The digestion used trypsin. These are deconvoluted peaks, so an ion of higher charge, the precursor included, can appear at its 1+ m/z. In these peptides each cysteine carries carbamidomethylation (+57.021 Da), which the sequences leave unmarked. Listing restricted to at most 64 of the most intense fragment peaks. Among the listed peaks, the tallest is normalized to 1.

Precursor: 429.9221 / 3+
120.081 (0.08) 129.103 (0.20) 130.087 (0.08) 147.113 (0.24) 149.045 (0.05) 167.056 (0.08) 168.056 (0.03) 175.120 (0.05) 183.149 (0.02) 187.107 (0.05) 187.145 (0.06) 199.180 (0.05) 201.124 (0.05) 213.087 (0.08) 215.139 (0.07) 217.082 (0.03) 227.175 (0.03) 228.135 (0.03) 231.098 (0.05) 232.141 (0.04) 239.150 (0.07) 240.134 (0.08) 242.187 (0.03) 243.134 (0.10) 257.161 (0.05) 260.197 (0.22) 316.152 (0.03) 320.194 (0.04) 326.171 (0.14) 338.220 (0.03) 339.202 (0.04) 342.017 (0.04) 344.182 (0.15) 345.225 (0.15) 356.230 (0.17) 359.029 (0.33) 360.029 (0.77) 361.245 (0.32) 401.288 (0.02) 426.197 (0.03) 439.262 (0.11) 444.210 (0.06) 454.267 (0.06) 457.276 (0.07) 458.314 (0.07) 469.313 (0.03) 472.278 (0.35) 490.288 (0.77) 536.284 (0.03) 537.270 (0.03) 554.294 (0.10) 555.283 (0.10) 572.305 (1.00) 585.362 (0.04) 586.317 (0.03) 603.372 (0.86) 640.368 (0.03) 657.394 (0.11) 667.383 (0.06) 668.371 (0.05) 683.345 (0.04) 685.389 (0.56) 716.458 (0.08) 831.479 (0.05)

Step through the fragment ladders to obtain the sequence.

Precursor m/z 429.9221, charge 3+, neutral mass 1286.744 Da.

y series | from C-terminus | start H2O + H+ (19.018):
y1 147.113: +128.095 = K
y2 260.197: +113.084 = L/I
y3 361.245: +101.048 = T
y4 490.288: +129.043 = E
y5 603.372: +113.084 = L/I
y6 716.458: +113.086 = L/I
y7 831.479: +115.021 = D
What remains between the final y ion and the whole peptide (MH+)? 456.27 = an unresolved gap

b ions in order from the N-terminus, measured from a proton (1.007):
b2 257.161: +256.154 = a gap, perhaps K + Q
b3 356.230: +99.069 = V
b4 457.276: +101.046 = T
b5 572.305: +115.029 = D
b6 685.389: +113.084 = L/I

Reading, N- to C-terminus: [gap 256.154]VTDLLETLK (unresolved stretches are given as masses). Leu and Ile weigh the same, so both are written L.

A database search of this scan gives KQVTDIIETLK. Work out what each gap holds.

256.154 = KQ (calculated 256.154)
Its calculated mass is 1286.745 Da, and the precursor gives 1286.744.

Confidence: very high, 99%
Peak identities: b2-18^2+ 120.08 | y1-18 129.10 | y1-17 130.09 | y1 147.11 | internal TL-28 187.15 | internal II-28 199.18 | internal VT 201.12 | internal ET-18 213.09 | internal TL 215.14 | internal TD 217.08 | internal II 227.18 | internal QV 228.14 | internal ET 231.10 | b2-18 239.15 | b2-17 240.13 | y2-18 242.19 | internal IE 243.13 | b2 257.16 | y2 260.20 | internal VTD 316.15 | internal IET-18 326.17 | b3-18 338.22 | b3-17 339.20 | internal IET 344.18 | b3 356.23 | y3 361.25 | internal QVTD 444.21 | b4 457.28 | y4-18 472.28 | y4 490.29 | b5-18 554.29 | b5-17 555.28 | b5 572.31 | y5-18 585.36 | y5 603.37 | a6 657.39 | b6-18 667.38 | b6 685.39 | y6 716.46 | y7 831.48